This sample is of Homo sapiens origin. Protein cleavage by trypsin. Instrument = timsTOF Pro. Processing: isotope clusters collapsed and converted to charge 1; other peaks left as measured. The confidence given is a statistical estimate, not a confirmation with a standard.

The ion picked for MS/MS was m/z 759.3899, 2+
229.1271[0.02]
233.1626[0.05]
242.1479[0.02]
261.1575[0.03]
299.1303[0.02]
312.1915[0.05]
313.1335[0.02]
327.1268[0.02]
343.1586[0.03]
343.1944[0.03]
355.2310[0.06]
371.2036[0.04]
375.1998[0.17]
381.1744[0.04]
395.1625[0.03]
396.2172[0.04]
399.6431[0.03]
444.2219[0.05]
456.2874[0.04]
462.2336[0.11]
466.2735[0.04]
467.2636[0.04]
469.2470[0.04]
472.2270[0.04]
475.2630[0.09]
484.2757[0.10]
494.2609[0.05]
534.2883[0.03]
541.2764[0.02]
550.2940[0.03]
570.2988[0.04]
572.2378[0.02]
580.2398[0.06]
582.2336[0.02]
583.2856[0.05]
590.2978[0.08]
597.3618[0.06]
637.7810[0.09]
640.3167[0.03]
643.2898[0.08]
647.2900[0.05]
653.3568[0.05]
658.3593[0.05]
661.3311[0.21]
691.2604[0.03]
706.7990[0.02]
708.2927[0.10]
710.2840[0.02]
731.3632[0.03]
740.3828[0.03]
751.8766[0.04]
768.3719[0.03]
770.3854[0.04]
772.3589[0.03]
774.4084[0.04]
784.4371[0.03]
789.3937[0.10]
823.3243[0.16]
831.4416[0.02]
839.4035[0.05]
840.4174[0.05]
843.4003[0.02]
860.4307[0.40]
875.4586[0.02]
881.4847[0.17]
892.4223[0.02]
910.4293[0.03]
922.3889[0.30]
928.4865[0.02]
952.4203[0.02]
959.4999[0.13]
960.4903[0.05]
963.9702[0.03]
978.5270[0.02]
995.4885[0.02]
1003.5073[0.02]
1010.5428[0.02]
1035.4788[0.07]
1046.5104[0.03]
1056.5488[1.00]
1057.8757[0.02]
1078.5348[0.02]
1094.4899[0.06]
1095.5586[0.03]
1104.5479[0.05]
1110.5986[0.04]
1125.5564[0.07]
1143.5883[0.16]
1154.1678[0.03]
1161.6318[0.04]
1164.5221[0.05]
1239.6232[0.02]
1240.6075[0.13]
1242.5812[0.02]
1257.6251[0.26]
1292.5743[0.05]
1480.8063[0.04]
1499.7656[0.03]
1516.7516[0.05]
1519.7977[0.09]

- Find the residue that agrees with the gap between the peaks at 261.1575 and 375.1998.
  Difference 114.0423, in line with asparagine (N) (residue mass 114.0429).

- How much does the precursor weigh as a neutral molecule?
  M = (m/z − 1.00728) × 2 = 1516.765 Da.

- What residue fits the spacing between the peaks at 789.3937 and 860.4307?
  The spacing of 71.0370 matches alanine (A), whose residue mass is 71.0371.

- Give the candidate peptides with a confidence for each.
  FINSPVAQADWAAK (prob. 0.99)

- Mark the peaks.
  1056.5488 y10; 860.4307 y8; 1257.6251 y12; 661.3311 y6; 375.1998 b3; 1143.5883 y11; 1240.6075 y12-17; 959.4999 y9; 462.2336 b4; 789.3937 y7; 475.2630 y4; 590.2978 y5; 1125.5564 y11-18; 233.1626 a2; 658.3593 b6; 840.4174 b8-17; 444.2219 b4-18; 467.2636 internal-PVAQA; 261.1575 b2; 772.3589 y7-17; 843.4003 y8-17; 1239.6232 y12-18; 928.4865 b9; 541.2764 b5-18

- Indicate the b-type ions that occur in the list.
  b2, b3, b4, b6 and b9.